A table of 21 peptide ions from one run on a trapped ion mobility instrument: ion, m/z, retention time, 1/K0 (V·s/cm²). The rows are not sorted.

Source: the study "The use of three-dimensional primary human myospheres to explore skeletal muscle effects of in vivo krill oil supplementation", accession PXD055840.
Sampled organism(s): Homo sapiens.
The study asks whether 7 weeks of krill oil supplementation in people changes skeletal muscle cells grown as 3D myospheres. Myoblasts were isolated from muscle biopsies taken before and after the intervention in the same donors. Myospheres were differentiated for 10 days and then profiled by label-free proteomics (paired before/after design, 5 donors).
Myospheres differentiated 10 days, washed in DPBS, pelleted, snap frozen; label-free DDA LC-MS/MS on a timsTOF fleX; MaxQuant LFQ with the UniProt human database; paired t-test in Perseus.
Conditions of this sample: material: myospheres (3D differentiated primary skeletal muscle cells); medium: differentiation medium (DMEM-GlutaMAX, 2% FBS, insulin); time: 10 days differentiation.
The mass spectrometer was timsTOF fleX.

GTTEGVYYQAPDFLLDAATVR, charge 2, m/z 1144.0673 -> 1/K0 1.253, RT 39.3 min
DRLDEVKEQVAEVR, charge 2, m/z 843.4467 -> 1/K0 1.034, RT 21.4 min
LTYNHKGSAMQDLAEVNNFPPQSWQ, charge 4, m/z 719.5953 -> 1/K0 0.892, RT 28.4 min
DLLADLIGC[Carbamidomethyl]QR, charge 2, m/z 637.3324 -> 1/K0 0.903, RT 39.7 min
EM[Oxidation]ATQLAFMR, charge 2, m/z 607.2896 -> 1/K0 0.884, RT 25.9 min
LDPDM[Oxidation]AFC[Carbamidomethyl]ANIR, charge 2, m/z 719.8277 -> 1/K0 0.946, RT 26.5 min
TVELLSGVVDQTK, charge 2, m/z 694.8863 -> 1/K0 0.967, RT 29.9 min
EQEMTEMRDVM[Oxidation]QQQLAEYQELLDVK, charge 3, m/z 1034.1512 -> 1/K0 1.041, RT 40.0 min
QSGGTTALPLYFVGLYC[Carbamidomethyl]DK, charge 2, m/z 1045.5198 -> 1/K0 1.169, RT 41.2 min
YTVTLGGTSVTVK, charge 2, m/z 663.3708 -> 1/K0 0.983, RT 29.5 min
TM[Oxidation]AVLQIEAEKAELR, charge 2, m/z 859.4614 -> 1/K0 1.106, RT 24.3 min
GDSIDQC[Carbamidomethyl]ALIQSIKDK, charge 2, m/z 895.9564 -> 1/K0 1.142, RT 27.2 min
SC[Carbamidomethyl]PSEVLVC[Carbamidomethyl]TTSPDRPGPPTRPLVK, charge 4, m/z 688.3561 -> 1/K0 0.893, RT 22.2 min
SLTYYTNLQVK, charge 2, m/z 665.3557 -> 1/K0 0.945, RT 25.7 min
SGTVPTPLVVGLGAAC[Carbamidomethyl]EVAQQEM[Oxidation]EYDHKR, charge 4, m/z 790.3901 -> 1/K0 0.968, RT 36.9 min
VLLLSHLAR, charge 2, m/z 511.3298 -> 1/K0 0.876, RT 24.3 min
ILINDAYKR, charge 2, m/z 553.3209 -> 1/K0 0.869, RT 15.9 min
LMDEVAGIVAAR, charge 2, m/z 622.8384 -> 1/K0 0.952, RT 29.8 min
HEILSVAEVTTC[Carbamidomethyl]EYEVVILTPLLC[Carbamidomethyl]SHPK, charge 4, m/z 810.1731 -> 1/K0 1.042, RT 41.9 min
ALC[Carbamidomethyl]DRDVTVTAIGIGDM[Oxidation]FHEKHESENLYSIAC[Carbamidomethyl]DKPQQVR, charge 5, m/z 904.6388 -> 1/K0 1.034, RT 28.7 min
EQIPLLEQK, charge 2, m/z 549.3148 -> 1/K0 0.852, RT 25.8 min